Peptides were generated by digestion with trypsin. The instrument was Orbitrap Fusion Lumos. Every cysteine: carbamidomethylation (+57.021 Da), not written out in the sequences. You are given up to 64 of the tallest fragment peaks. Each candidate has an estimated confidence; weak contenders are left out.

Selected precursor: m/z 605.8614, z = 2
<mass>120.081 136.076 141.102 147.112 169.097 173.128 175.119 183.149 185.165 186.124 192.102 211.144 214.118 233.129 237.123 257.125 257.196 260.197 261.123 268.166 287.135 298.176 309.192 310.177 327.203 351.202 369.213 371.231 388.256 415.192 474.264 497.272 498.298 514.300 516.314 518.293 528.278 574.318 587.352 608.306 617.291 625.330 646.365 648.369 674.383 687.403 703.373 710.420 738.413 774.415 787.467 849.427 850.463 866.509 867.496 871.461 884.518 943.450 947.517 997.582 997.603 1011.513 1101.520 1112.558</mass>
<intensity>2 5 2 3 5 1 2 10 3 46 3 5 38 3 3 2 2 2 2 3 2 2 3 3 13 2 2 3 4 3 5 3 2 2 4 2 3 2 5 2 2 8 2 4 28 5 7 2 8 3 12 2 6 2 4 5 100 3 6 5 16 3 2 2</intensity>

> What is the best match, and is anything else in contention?
NVLPISAQQLK
Assignment confidence: confident
Competing matches: n/a

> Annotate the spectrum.
y1+ 147.11, y2+ 260.20, y3+ 388.26, y4+ 516.31, y5+ 587.35, y6+ 674.38, y7+ 787.47, y8+ 884.52, y9+ 997.60, b2+ 214.12, b3+ 327.20, y3-NH3+ 371.23, y8-H2O+ 866.51, y8-NH3+ 867.50, b3-H2O+ 309.19, b3-NH3+ 310.18, a2+ 186.12, internal LP-CO 183.15, internal LP 211.14, internal QQ 257.13, internal SAQ 287.14, internal PIS 298.18, internal PISA 369.21, internal SAQQ 415.19, internal PISAQ 497.27, internal PISAQQ 625.33
Likely interfering peptide: YTPYLDQIAK (2+, m/z 606.32): y5+ 574.32, y6+ 687.40, y7+ 850.46, y8+ 947.52